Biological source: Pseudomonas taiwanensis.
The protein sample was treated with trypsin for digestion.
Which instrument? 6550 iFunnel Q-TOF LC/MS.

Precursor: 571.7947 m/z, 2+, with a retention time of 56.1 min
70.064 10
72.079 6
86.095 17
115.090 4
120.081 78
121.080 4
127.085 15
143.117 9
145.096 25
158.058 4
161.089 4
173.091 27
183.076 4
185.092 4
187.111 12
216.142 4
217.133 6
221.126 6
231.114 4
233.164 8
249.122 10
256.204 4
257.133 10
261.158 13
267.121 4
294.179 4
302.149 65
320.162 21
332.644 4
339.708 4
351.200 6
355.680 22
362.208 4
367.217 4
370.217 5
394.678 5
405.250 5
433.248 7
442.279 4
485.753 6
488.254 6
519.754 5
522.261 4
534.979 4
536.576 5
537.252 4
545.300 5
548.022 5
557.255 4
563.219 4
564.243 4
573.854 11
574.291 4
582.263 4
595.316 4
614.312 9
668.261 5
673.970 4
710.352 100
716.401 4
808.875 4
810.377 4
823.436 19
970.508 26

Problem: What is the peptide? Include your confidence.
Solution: ATFLPFDGFK - secure

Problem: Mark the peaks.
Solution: Imm-P 70.06 | Imm-L/I 86.10 | Imm-F 120.08 | a2 145.10 | b2 173.09 | int(TF-H2O) 231.11 | int(FL-CO) 233.16 | int(TF) 249.12 | int(FL) 261.16 | y2 294.18 | b3-H2O 302.15 | b3 320.16 | y3 351.20 | y6(2+) 355.68 | int(TFL) 362.21 | a4 405.25 | b4 433.25 | y8(2+) 485.75 | int(PFDGF) 564.24 | y6 710.35 | y7 823.44 | y8 970.51

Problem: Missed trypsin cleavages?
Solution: No site was missed.